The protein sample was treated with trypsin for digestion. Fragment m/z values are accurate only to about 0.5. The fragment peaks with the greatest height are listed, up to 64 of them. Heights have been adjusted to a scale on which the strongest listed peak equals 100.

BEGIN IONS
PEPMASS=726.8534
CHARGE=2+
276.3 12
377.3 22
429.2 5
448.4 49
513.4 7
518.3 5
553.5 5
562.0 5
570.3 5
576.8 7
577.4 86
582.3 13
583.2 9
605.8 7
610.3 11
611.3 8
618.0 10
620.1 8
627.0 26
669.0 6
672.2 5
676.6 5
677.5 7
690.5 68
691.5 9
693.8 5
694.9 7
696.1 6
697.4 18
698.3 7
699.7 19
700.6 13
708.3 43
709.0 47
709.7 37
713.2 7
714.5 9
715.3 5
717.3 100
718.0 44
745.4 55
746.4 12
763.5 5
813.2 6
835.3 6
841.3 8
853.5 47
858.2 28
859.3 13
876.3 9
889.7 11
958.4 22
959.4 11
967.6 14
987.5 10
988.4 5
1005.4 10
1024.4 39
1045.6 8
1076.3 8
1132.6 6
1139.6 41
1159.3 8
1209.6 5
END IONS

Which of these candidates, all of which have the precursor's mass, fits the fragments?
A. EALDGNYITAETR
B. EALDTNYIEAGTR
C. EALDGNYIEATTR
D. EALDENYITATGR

C, peptide EALDGNYIEATTR. b and y ions that find a matching peak: 12 for A, 6 for B, 16 for C and 9 for D.

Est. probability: 99%
What each peak is: y2 (276.3) | y3 (377.3) | b4 (429.2) | y4 (448.4) | y10++ (570.3) | y5 (577.4) | b6-H2O (582.3) | y11-H2O++ (618.0) | y11++ (627.0) | y6 (690.5) | y6 isotope (691.5) | b7-H2O (745.4) | b7 (763.5) | y7 (853.5) | y8 (967.6) | b9-H2O (987.5) | b9 (1005.4) | y9 (1024.4) | y10 (1139.6)